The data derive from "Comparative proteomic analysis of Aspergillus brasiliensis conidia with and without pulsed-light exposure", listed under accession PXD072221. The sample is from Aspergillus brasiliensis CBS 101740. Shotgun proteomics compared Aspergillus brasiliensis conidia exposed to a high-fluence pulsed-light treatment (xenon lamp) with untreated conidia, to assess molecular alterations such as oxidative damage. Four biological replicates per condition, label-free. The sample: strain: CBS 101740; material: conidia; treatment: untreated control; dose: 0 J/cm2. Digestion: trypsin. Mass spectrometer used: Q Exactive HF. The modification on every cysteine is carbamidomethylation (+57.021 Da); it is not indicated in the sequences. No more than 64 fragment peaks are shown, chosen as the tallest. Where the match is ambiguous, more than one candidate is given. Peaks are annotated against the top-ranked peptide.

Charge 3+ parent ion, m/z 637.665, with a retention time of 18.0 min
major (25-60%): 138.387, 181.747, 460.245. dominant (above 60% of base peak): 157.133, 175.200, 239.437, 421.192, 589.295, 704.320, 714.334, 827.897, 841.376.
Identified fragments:
m/z 460.245: y4
m/z 589.295: y5 +E
m/z 704.320: y6 +D
m/z 841.376: y7 +H
m/z 421.192: y7(2+)
m/z 827.897: y14(2+)
Peptide candidates:
1. KKEVITEEIHDEGEVR (90%)
Modifications: none
Explained intensity: 55%
Order taken from the database: E3-I9, G13-R16